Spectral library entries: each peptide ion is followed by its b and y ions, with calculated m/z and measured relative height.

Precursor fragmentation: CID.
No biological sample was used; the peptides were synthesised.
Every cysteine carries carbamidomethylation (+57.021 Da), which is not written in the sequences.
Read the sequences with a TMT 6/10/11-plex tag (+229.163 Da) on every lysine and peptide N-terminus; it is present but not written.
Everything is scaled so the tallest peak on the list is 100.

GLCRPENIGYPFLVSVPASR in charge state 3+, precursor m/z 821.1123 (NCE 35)
(262.151,1) "y2"
(287.192,2) "b1"
(358.208,15) "y7++"
(358.707,4) "b4++"
(400.276,4) "b2"
(407.234,2) "b5++"
(430.241,27) "y4"
(471.755,23) "b6++"
(528.777,17) "b7++"
(529.309,18) "y5"
(536.811,7) "y10++"
(560.306,8) "b3"
(585.319,8) "b8++"
(613.829,66) "b9++"
(616.341,59) "y6"
(618.343,4) "y11++"
(646.854,2) "y12++"
(695.361,100) "b10++"
(703.396,3) "y13++"
(715.410,51) "y7"
(716.407,17) "b4"
(743.887,45) "b11++"
(760.417,2) "y14++"
(828.494,27) "y8"
(873.964,75) "b13++"
(923.498,47) "b14++"
(942.503,4) "b6"
(951.515,8) "y17++"
(967.014,36) "b15++"
(975.562,17) "y9"
(1016.548,17) "b16++"
(1031.531,9) "y18++"
(1056.546,3) "b7"
(1065.074,2) "b17++"
(1072.615,94) "y10"
(1088.073,4) "y19++"
(1100.593,3) "b18++"
(1144.109,14) "b19++"
(1169.630,4) "b8"
(1226.651,9) "b9"
(1235.678,7) "y11"
(1292.700,17) "y12"
(1389.715,30) "b10"
(1405.784,3) "y13"
(1486.767,1) "b11"
(1519.827,10) "y14"
(1633.836,1) "b12"
(1745.922,6) "y16"
(1746.920,6) "b13"

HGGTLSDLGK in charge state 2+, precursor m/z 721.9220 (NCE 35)
(367.229,27) "b1"
(376.276,22) "y1"
(424.251,4) "b2"
(433.297,15) "y2"
(481.272,6) "b3"
(505.777,5) "b8++"
(510.300,2) "y8++"
(534.288,2) "b9++"
(538.811,3) "y9++"
(546.381,100) "y3"
(582.320,10) "b4"
(661.408,14) "y4"
(695.404,24) "b5"
(748.440,19) "y5"
(782.436,4) "b6"
(861.524,12) "y6"
(897.463,80) "b7"
(962.572,8) "y7"
(1010.547,8) "b8"
(1019.593,18) "y8"
(1067.568,8) "b9"
(1076.615,53) "y9"

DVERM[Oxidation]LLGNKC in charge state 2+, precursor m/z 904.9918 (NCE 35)
(707.371,20) "y4"
(732.897,100) "y10++"
(815.971,40) "b10++"
(876.445,20) "b5"

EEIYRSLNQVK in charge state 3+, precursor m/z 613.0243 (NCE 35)
(359.213,19) "b1"
(376.276,68) "y1"
(460.756,29) "b5++"
(475.344,52) "y2"
(488.255,39) "b2"
(504.272,10) "b6++"
(537.335,6) "y7++"
(560.814,10) "b7++"
(601.339,45) "b3"
(603.403,35) "y3"
(618.867,6) "y8++"
(675.409,81) "y9++"
(681.864,52) "b9++"
(717.446,45) "y4"
(731.399,45) "b10++"
(739.930,100) "y10++"
(764.403,23) "b4"
(830.530,16) "y5"
(917.562,23) "y6"
(1461.790,3) "b10"